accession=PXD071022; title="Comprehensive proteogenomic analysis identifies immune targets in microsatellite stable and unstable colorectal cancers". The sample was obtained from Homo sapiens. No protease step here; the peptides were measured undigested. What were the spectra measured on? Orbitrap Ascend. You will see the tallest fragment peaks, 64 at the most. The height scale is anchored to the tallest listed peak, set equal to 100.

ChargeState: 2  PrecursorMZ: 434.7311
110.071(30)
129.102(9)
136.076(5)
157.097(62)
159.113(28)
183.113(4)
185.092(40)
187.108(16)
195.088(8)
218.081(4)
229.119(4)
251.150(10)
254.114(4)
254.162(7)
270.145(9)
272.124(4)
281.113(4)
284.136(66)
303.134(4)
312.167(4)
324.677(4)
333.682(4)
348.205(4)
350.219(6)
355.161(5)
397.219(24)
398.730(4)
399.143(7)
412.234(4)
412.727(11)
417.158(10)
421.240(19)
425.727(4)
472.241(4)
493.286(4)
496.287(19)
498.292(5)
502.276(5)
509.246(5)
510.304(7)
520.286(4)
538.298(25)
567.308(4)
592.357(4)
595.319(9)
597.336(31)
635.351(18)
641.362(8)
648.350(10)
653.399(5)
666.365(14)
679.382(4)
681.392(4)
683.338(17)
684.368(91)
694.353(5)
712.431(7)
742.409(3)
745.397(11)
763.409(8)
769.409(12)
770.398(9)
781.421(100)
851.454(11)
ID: SPSTVIHGA - 99%
Modifications: none
Molecular formula: C37H61N11O13
Precursor mass error: +3.0 ppm
Cleavages seen: 6 of 8
From protein: MAP kinase-activating death domain protein (MADD, Q8WXG6)
Organism: Homo sapiens
Residues the ladder does not order: H7-A9
Fragment ions:
- imm. H, 110.071
- a2, 157.097
- b2, 185.092
- internal-HG, 195.088
- internal-IH, 251.150
- b3-H2O, 254.114
- b3, 272.124
- y3, 284.136
- y7-H2O 2+, 333.682
- internal-VIH, 350.219
- b4-H2O, 355.161
- y4, 397.219
- p-H2O 2+, 425.727
- b5, 472.241
- y5, 496.287
- internal-PSTVI, 498.292
- b6-H2O, 567.308
- y6, 597.336
- internal-PSTVIH, 635.351
- y7, 684.368
- y8-H2O, 763.409
- y8, 781.421